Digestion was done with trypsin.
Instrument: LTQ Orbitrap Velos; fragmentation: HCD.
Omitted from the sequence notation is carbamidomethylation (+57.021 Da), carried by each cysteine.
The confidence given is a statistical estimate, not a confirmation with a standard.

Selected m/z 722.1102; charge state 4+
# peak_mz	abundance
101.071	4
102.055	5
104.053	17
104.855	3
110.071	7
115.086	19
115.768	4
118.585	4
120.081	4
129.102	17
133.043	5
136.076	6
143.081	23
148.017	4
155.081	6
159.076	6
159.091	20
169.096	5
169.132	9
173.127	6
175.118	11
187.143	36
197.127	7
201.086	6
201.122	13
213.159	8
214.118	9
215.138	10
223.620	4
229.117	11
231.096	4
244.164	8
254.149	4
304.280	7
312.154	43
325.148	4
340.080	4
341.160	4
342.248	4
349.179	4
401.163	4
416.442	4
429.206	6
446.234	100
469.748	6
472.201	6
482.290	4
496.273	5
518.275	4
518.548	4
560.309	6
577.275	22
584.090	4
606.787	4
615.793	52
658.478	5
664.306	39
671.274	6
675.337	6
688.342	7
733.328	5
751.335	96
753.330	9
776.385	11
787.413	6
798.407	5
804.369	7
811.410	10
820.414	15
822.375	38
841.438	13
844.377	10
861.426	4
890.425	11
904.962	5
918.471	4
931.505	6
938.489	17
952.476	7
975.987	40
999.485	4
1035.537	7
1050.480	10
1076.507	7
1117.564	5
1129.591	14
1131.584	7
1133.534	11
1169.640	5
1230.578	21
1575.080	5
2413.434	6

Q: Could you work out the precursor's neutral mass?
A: Mass (neutral) 2884.412 Da, computed as (m/z − 1.00728) × 4.

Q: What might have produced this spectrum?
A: AAAEEPRGGLKIESETPVDLASSMPSSR (prob. 0.99)

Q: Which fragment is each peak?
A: {"y4": 446.234, "y7": 751.335, "internal PVD": 312.154, "b19^2": 975.987, "y6": 664.306, "y8": 822.375, "b2": 143.081, "y5": 577.275, "a2": 115.086, "imm(M)": 104.053, "b16^2": 820.414, "internal DL-CO": 201.122, "y1": 175.118, "internal DL": 229.117, "b16-H2O^2": 811.410, "y10": 1050.480, "b3": 214.118, "internal PV-CO": 169.132, "b10": 952.476, "y8-H2O": 804.369, "internal PV": 197.127, "internal AE": 201.086, "b5": 472.201, "internal AS": 159.076, "y4-NH3": 429.206, "y7-H2O": 733.328, "internal PVDLA": 496.273, "imm(E)": 102.055, "b18^2": 918.471, "y4^2": 223.620, "internal ET": 231.096, "internal AAEE": 401.163, "y3": 349.179, "b4-H2O": 325.148}

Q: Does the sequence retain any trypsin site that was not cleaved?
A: 2, namely after R7 and K11.

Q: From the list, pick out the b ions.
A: b2, b3, b5, b10, b16, b18 and b19.

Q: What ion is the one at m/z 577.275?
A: m/z 577.275 is labelled y5, which refers to the last 5 residues (MPSSR), charge 1+.